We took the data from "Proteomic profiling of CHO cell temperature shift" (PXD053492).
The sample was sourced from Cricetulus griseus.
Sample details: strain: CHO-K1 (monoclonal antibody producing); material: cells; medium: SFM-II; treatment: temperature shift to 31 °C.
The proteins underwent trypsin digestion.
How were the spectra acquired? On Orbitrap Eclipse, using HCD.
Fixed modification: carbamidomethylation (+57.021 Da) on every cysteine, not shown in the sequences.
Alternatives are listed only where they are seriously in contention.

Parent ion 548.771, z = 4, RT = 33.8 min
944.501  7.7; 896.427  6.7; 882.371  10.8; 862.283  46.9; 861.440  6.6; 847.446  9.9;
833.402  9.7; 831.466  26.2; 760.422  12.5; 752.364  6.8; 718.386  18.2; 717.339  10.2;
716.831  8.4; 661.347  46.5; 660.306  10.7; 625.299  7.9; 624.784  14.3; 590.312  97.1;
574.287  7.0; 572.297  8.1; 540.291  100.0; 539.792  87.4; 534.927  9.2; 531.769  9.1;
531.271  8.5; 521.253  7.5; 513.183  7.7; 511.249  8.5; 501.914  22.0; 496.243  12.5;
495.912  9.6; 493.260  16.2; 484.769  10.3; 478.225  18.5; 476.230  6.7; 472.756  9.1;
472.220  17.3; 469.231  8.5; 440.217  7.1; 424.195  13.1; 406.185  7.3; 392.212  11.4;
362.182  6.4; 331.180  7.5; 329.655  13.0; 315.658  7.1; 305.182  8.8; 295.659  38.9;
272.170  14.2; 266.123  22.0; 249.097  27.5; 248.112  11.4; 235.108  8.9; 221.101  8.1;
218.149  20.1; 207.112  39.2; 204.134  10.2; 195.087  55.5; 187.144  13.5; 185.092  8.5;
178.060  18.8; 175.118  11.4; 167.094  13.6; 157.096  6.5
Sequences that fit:
1) GHASAPHFGKEEPSVAPTSTGK	99%
Modified residues: none | Chemical formula: C95H146N28O32 | Monoisotopic mass: 2191.0658 Da | Backbone bonds with an ion: 14 of 21 | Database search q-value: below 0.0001 | Protein match: Mimitin, mitochondrial (Ndufaf2, G3GV17) | Species: Cricetulus griseus | Neutral mass: 2191.055 Da | Residues whose order the peaks leave open: G1-H2, S4-A5, F8-E12, G21-K22
Peak annotations:
  590.31 y6
  195.09 b2
  661.35 y7
  295.66 y6^2
  266.12 b3
  478.23 b14^3
  493.26 y5
  624.78 b12^2
  167.09 a2
  424.20 b5
  329.66 b7^2
  760.42 y8
  248.11 b3-18
  392.21 y4
  204.13 y2
  717.34 b14^2 M+1
  847.45 y9
  534.93 b16^3
  472.76 y10^2
  305.18 y3
  185.09 int. PS
  511.25 b15^3
  716.83 b14^2
  572.30 y6-18
  944.50 y10
  331.18 y7^2
  521.25 b6
  406.19 b5-18
  476.23 y5-17
  157.10 int. PS-28